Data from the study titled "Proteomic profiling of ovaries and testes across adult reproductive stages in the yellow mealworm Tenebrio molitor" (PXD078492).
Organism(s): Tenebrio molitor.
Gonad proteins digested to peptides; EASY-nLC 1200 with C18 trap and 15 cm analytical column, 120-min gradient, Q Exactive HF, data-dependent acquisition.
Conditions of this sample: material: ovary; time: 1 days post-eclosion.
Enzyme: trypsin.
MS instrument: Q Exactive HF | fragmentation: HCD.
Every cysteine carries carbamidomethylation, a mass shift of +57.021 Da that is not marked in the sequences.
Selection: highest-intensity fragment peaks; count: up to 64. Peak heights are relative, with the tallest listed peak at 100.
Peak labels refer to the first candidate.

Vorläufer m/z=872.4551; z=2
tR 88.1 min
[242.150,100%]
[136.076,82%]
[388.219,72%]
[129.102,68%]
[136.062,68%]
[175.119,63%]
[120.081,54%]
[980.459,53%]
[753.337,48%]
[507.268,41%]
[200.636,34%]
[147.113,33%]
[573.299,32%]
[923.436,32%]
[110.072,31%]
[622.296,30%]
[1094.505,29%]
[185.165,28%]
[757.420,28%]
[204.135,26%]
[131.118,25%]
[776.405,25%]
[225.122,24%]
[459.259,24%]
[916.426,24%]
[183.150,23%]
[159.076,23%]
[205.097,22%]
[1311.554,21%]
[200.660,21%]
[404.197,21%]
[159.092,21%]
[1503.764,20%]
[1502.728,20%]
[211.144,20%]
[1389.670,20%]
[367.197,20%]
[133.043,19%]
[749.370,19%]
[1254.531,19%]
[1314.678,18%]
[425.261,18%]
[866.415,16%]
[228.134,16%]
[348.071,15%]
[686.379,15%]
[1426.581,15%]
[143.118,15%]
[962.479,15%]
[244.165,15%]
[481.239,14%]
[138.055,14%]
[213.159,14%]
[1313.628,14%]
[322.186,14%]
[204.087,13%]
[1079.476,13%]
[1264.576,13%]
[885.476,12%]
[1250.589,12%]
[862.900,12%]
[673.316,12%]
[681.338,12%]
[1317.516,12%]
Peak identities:
- y1, 147.113
- y2, 204.135
- y4, 388.219
- y5, 459.259
- y6, 573.299
- y7, 686.379
- y8, 757.420
- y9, 885.476
- y14, 1389.670
- b2, 242.150
- y1-H2O, 129.102
- b2-NH3, 225.122
- imm(W), 159.092
Peptide candidates:
  IQLGSSSWQALNAPSGK [0.99]
Monoisotopic mass: 1742.8951 Da
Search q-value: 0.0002
Protein's organism: Tenebrio molitor